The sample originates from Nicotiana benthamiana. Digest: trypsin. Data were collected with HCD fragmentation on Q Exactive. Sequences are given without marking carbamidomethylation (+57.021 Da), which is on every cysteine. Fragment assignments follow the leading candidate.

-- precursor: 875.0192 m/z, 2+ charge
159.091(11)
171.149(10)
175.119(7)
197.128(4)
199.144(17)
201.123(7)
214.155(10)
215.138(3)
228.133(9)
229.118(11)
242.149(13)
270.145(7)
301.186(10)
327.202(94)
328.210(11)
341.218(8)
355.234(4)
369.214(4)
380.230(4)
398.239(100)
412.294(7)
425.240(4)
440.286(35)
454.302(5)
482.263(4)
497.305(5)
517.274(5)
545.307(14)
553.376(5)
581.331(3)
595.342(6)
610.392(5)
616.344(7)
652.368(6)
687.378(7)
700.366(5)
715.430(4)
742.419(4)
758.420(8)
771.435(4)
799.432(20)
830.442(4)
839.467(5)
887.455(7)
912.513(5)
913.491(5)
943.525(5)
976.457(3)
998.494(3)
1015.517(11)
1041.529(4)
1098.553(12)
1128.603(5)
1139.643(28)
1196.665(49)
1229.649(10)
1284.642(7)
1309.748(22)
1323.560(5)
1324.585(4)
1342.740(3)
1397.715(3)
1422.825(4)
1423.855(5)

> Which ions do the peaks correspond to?
171.149 is a2, 197.128 is internal-PV, 199.144 is b2, 201.123 is internal-LD-CO, 214.155 is internal-QI-CO, 228.133 is internal-VQ, 229.118 is internal-LD, 242.149 is internal-QI, 301.186 is y3, 327.202 is b3, 341.218 is internal-VQI, 355.234 is internal-QII, 380.230 is y4-H2O, 398.239 is y4, 425.240 is internal-PVLD, 440.286 is b4, 454.302 is internal-VQII, 545.307 is y5, 595.342 is internal-PVLDVA, 610.392 is b6, 616.344 is y6, 830.442 is y8, 943.525 is y9, 1139.643 is y11, 1196.665 is y12, 1309.748 is y13, 1422.825 is y14

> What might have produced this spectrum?
#1 VVQIIGPVLDVAFPPGK, very strong, 99%